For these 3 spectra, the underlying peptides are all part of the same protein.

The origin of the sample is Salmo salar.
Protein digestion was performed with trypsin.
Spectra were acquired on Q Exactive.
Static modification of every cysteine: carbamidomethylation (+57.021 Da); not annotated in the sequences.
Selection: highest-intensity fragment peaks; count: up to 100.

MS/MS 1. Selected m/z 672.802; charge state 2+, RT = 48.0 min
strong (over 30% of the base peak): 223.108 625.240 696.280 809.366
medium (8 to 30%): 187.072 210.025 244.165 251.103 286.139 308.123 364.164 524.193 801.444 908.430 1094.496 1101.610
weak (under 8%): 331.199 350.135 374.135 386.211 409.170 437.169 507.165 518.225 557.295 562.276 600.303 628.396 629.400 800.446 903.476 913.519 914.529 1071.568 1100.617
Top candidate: SYGEVLATCCGK
Confidence: confident
Ion assignments: {"y(3)": 364.16, "y(4)": 524.19, "y(5)": 625.24, "y(6)": 696.28, "y(7)": 809.37, "y(8)": 908.43, "y(10)": 1094.50, "b(2)": 251.10, "b(3)": 308.12, "b(4)": 437.17, "y(4)-NH3": 507.17, "b(5)-H2O": 518.23, "a(2)": 223.11, "a(4)": 409.17, "internal GE": 187.07, "internal GEV": 286.14, "internal YGE": 350.14}

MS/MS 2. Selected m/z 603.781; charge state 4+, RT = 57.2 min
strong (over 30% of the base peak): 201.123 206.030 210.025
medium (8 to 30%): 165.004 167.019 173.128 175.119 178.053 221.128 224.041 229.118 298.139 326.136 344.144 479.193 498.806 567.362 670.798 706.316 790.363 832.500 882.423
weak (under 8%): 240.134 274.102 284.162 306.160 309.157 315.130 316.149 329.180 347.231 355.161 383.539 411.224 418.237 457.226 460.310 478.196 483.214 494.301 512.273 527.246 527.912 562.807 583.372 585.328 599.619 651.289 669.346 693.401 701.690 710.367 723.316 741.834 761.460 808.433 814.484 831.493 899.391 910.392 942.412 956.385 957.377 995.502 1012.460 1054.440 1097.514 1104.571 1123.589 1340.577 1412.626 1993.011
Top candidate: DLSLTSESPAADQCEDFKKDR
Confidence: confident
Ion assignments: {"y(1)": 175.12, "y(3)": 418.24, "y(5)": 693.40, "y(6)": 808.43, "y(8)": 1097.51, "y(10)": 1340.58, "y(10)++": 670.80, "y(11)++": 706.32, "y(12)++": 741.83, "y(13)++": 790.36, "y(13)+++": 527.25, "b(2)": 229.12, "b(3)": 316.15, "b(3)-H2O": 298.14, "b(4)-H2O": 411.22, "b(5)-H2O": 512.27, "a(2)": 201.12, "internal PAA": 240.13, "internal ADQ": 315.13, "internal PAAD": 355.16}

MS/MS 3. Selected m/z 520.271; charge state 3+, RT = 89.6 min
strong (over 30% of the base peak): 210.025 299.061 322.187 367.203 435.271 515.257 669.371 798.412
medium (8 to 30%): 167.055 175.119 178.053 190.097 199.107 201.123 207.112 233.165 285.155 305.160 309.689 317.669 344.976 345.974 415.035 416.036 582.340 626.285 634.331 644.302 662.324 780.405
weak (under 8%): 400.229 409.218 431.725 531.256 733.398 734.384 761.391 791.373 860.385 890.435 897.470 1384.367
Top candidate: DRKDFVESFIFR
Confidence: confident
Ion assignments: {"y(1)": 175.12, "y(2)": 322.19, "y(3)": 435.27, "y(4)": 582.34, "y(5)": 669.37, "y(6)": 798.41, "b(3)": 400.23, "b(4)": 515.26, "b(5)": 662.32, "b(6)": 761.39, "b(7)": 890.44, "y(2)-NH3": 305.16, "y(6)-H2O": 780.41, "a(5)": 634.33, "a(6)": 733.40}

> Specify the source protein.
Albumin 2-like (LOC106570911, A0A1S3M7K5).

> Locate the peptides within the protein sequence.
DLSLTSESPAADQCEDFKKDR (127-147), DRKDFVESFIFR (146-157), SYGEVLATCCGK (176-187).

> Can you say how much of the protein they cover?
43 of its 608 residues (7%).